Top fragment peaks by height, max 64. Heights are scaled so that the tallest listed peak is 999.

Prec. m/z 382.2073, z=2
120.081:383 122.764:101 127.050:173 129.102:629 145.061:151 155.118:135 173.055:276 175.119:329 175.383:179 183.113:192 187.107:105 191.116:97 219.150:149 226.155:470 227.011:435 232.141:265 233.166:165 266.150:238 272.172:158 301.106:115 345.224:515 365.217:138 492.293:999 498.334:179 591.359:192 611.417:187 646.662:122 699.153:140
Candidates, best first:
* GDVFIGR - 99%
Modifications: none
Elemental formula: C34H54N10O10
Calculated monoisotopic mass: 762.4024 Da
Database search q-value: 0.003
Protein: Cathepsin D (CTSD, P07339)
Protein's organism: Homo sapiens
Specificity: one end was not made by the enzyme
Peak labels: 120.081 = imm. F, 145.061 = a2, 173.055 = b2, 175.119 = y1, 232.141 = y2, 345.224 = y3, 492.293 = y4, 591.359 = y5

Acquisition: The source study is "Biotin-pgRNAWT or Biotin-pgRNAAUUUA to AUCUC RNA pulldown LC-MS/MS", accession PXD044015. The sample is from Homo sapiens. Conditions of this sample: material: cell lysate; extract: RNA pulldown eluate (biotinylated pgRNA bait). The sample was digested using trypsin. Fragmentation: HCD; instrument: Orbitrap Exploris 480.